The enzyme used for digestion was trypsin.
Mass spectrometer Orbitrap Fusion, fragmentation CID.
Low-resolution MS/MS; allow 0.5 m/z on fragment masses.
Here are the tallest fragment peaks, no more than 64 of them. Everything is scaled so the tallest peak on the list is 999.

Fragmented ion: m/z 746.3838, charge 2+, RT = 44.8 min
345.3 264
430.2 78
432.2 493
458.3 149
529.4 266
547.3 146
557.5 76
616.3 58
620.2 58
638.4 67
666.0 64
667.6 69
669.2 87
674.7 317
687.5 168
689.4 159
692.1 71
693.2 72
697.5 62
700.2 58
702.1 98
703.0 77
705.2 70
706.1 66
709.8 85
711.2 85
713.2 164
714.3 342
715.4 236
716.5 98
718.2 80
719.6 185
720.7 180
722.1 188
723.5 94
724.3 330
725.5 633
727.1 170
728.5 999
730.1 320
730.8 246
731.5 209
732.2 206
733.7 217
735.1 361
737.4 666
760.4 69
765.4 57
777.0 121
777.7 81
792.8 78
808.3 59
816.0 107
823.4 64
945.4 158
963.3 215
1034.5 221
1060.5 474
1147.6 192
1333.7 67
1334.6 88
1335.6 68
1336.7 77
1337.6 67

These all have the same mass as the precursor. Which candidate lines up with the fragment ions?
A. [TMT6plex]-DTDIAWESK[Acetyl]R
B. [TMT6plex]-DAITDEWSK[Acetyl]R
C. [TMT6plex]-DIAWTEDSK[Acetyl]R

Which one? C, [TMT6plex]-DIAWTEDSK[Acetyl]R.

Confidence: firm, 99%
Fragment assignments: 345.3 = y2 or b1, 430.2 = a2, 432.2 = y3, 458.3 = b2, 529.4 = b3, 547.3 = y4, 715.4 = b4, 716.5 = b4 M+1, 737.4 = p-H2O^2+, 760.4 = y6-NH3, 945.4 = b6, 963.3 = y7, 1034.5 = y8, 1060.5 = b7, 1147.6 = y9 or b8